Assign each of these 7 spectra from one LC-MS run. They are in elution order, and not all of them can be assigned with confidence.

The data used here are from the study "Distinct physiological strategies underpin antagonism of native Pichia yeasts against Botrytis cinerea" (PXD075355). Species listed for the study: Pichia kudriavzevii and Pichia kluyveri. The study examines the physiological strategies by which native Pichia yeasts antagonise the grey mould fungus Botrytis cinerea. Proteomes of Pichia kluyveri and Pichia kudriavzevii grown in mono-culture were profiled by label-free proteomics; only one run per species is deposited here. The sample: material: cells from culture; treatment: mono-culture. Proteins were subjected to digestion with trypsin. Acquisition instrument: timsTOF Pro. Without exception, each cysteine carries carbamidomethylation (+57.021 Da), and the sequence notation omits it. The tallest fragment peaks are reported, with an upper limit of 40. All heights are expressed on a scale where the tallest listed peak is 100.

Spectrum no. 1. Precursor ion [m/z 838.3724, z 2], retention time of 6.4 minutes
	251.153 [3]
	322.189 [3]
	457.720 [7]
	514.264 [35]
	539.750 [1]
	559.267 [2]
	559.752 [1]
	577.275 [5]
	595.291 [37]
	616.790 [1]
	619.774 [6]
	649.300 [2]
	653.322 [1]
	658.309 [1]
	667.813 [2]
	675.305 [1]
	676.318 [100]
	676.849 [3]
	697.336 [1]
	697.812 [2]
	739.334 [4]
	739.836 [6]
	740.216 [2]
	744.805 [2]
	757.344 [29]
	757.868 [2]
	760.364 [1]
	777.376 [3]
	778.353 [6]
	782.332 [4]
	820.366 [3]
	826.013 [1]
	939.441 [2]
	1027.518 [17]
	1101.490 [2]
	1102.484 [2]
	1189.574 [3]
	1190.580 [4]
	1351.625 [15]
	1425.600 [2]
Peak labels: none
ID: no confident match

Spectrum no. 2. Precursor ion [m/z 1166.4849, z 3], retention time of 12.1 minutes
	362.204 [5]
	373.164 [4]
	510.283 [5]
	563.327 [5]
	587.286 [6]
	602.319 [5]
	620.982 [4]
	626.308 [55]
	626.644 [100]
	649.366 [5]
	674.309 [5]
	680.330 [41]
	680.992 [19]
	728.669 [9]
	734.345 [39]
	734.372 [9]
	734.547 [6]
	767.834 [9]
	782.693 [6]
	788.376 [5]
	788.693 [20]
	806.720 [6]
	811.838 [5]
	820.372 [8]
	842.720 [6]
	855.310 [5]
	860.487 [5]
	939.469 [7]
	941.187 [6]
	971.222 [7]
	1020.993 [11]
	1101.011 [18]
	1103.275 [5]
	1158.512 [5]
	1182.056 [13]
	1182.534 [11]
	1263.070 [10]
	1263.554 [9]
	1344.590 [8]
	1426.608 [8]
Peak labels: none
ID: not identified

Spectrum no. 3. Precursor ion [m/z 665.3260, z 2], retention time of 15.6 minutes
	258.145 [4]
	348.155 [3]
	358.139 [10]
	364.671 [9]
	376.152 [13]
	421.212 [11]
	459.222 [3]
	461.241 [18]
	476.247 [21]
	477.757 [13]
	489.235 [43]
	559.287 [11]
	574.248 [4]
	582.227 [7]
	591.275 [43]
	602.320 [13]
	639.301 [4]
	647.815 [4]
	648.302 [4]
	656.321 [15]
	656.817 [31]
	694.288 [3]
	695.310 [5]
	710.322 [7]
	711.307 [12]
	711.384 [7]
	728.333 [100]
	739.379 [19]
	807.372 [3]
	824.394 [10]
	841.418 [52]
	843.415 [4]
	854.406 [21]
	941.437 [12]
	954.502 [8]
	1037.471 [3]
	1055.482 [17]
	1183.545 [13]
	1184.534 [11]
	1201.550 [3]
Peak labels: y4 476.247; y5 +D 591.275; y6 +H 728.333; y6(2+) 364.671; y7 +L 841.418; y7(2+) 421.212; y8 +L 954.502; y8(2+) 477.757; y9(2+) +Y 559.287; b3 +(-17.03)-QTY 376.152; b4 +L 489.235; b5 +L 602.320; b6 +H 739.379; b7 +D 854.406; b8 +S 941.437; b9 +N 1055.482; b10 +Q 1183.545; y2-NH3 258.145; y4-NH3 459.222; y5-NH3 574.248; y6-H2O 710.322; y6-NH3 711.307; y7-NH3 824.394; b3-H2O 358.139; b9-H2O 1037.471; a3 348.155; a4 461.241; a6 711.384; precursor-H2O(2+) 656.321; precursor-NH3(2+) 656.817
ID: (-17.03)-QTYLLHDSNQK 0.99
Error: +1.0 ppm | Order taken from the database: Q1-T2

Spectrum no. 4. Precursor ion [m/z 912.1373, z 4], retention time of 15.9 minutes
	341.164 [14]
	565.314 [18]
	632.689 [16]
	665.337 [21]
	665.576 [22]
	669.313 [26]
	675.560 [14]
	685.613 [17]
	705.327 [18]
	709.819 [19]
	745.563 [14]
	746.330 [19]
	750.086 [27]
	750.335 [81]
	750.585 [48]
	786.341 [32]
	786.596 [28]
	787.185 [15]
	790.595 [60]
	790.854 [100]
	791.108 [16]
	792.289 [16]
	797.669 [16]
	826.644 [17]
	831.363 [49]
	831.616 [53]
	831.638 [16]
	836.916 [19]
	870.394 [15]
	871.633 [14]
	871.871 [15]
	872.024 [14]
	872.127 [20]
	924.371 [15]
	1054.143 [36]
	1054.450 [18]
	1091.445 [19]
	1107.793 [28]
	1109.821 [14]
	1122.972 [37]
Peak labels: none
ID: unassigned

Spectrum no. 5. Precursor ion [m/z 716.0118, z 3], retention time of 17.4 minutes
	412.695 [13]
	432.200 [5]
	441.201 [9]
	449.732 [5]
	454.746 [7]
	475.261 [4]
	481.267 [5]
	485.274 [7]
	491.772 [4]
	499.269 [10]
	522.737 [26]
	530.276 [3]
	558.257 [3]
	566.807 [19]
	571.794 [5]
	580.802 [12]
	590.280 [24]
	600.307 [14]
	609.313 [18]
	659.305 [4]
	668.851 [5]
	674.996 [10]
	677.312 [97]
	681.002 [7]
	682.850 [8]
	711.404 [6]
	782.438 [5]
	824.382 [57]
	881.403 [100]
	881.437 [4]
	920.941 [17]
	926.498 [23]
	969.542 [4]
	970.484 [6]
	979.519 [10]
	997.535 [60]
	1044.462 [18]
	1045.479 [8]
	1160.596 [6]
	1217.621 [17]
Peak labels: none
ID: not identified

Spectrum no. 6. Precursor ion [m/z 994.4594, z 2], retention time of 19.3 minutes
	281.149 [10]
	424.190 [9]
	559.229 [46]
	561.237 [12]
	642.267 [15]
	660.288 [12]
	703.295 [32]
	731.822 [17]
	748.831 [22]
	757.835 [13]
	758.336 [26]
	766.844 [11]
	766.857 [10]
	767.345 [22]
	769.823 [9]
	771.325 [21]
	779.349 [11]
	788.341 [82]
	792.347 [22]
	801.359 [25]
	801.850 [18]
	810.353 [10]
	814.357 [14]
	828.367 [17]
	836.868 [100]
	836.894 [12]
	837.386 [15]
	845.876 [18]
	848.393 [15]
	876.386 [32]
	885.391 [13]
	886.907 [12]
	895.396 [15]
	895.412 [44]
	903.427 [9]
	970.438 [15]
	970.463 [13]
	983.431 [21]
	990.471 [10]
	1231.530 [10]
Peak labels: none
ID: not identified

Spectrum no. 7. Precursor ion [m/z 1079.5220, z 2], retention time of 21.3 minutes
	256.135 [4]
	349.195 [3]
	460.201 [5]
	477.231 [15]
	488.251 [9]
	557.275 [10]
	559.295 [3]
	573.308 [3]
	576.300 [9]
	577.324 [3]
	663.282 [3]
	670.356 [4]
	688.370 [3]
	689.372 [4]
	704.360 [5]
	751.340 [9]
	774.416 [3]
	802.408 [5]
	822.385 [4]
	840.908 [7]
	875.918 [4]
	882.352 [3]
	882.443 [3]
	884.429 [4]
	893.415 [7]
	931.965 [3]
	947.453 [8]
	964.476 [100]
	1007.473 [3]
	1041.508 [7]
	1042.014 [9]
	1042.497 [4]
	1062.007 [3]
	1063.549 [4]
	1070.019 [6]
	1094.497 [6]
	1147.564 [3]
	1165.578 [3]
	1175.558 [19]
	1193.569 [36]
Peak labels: none
ID: none found